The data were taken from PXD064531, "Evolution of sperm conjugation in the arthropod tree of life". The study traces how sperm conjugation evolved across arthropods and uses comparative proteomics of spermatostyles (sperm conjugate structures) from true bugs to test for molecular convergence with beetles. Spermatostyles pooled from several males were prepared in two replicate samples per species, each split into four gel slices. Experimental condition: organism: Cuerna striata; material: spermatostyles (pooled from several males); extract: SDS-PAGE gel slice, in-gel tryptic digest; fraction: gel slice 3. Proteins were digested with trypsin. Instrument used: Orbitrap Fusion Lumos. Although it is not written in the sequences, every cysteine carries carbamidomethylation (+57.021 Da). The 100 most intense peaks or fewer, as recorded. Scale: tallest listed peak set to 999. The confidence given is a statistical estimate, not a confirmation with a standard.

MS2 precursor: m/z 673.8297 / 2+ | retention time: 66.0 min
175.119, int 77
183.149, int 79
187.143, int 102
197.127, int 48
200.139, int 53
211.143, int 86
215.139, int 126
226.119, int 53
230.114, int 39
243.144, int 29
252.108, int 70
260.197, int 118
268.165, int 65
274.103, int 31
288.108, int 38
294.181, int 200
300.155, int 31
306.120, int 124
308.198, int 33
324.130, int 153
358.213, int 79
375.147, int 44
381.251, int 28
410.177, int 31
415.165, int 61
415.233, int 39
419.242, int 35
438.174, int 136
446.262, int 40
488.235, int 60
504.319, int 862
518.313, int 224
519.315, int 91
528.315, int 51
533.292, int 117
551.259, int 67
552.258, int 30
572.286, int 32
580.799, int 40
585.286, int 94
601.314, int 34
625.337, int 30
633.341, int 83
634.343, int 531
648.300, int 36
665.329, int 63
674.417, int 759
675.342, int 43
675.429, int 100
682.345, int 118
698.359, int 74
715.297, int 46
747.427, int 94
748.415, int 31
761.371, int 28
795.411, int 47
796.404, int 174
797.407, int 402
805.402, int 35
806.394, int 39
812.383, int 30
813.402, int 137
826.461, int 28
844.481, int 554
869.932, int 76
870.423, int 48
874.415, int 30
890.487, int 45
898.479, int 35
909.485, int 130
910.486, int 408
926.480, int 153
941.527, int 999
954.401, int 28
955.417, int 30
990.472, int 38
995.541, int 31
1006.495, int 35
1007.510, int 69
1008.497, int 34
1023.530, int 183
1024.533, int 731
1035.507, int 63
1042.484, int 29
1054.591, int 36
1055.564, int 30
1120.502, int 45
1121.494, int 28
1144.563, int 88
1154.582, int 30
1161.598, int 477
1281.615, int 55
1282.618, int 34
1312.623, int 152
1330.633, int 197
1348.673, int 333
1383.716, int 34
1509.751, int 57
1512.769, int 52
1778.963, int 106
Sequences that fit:
* GEHNLYDVMIR - probable
Molecular formula: C58H91N17O18S
Intensity explained: 14%
Cleavages seen: 8 of 10
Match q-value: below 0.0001
From protein: Carboxypeptidase (g.40093, A0A1B6GYX6)
Residues: 413-423
Neutral mass: 1345.645 Da
Explained peaks: 175.119 y1; 419.242 y3; 518.313 y4; 633.341 y5; 796.404 y6; 909.485 y7; 1023.530 y8; 580.799 y9(2+); 324.130 b3; 438.174 b4; 551.259 b5; 1006.495 y8-NH3; 572.286 y9-NH3(2+); 306.120 b3-H2O; 410.177 a4; 519.315 y4 M+1; 552.258 b5 M+1
Apparently also in the isolation window: LTQDENKPIDTKEELPPITSGELK/4 at m/z 674.61, with 215.139 b2; 260.197 y2; 446.262 y4; 533.292 y5; 634.343 y6; 747.427 y7; 844.481 y8; 941.527 y9; 1383.716 b12